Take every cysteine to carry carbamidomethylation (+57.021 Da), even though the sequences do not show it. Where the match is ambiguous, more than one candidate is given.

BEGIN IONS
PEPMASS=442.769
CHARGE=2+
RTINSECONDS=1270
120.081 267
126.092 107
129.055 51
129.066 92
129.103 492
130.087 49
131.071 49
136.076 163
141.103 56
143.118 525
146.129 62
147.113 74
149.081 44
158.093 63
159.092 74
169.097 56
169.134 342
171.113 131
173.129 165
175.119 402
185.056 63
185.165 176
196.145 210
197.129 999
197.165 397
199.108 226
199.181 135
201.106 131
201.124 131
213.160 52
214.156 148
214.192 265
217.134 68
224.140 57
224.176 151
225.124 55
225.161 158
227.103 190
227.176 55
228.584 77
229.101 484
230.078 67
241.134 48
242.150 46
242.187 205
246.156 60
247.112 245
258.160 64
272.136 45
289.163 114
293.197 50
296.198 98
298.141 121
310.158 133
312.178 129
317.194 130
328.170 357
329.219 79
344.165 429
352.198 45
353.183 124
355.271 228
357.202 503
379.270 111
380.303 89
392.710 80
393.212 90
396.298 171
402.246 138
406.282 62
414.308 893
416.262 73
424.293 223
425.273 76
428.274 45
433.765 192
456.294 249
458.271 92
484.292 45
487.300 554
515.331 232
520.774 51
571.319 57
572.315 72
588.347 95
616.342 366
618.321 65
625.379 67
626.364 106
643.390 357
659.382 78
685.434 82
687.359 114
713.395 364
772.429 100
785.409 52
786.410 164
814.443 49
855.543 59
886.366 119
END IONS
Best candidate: QIQLINR (strong)
PTMs: none; Elemental formula: C38H69N13O11; Calculated monoisotopic mass: 883.5240 Da; Intensity explained: 13%; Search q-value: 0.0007; Protein's organism: Homo sapiens; Neutral mass: 883.523 Da
Peak identities: 175.12 (y1) | 643.39 (y5) | 515.33 (y4) | 433.77 (prec-H2O 2+) | 214.16 (a2) | 402.25 (y3) | 353.18 (b3-NH3) | 289.16 (y2) | 626.36 (y5-NH3) | 158.09 (y1-NH3) | 224.14 (b2-H2O) | 225.12 (b2-NH3) | 242.15 (b2) | 272.14 (y2-NH3) | 352.20 (b3-H2O)

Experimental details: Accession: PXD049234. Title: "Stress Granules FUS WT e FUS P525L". The sample was taken from Homo sapiens. Recorded for this sample: material: stress granule immunoprecipitate; genotype: FUS wild type; treatment: anti-GFP pull-down (GFP-G3BP1); stress: sodium arsenite 0.5 mM. The protein sample was treated with trypsin for digestion. The instrument was Orbitrap Exploris 480, and the fragmentation method was HCD.